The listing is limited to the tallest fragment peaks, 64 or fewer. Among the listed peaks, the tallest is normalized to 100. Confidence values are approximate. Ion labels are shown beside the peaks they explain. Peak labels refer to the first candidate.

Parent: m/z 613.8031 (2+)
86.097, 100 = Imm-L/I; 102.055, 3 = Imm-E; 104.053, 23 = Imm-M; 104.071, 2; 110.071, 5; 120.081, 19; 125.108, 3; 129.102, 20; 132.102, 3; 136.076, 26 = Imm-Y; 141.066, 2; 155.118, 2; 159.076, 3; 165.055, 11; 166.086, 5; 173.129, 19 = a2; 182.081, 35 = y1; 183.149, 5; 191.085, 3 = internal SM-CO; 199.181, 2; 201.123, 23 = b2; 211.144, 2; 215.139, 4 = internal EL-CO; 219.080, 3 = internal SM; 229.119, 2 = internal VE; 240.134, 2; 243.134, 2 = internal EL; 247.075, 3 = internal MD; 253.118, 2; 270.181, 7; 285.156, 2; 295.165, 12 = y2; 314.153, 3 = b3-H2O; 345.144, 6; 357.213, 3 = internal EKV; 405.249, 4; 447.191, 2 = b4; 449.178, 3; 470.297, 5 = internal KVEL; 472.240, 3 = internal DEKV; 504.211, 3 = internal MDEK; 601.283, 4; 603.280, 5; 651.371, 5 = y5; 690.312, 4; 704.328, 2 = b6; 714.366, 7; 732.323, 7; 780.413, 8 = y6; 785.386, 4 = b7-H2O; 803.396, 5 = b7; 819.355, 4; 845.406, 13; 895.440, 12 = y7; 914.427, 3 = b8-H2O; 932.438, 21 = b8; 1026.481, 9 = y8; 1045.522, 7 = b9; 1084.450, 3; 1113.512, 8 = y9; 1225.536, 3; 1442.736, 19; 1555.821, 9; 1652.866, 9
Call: LSMDEKVELY
Estimated probability: 99%
PTMs: none
Mass error: +1.3 ppm
Intensity explained: 65%
Bonds covered: 9 of 9
Neutral mass: 1225.592 Da
Residues whose order the peaks leave open: none

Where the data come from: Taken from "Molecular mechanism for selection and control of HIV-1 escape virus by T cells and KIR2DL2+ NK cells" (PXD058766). The study's record names Homo sapiens and Human immunodeficiency virus 1. The study examines how HLA-C*12:02-restricted CD8+ T cells select an HIV-1 Pol escape mutant (PolV472A) and how KIR2DL2+ NK cells recognise cells infected with it. HLA class I immunopeptidomes were profiled from CD4.221-C*12:02 cells infected with wild-type NL4-3 or the PolV472A mutant virus, each sample split into odd and even HPLC fraction pools. No protease step here; the peptides were measured undigested. Measurements were performed with Q Exactive HF as the instrument.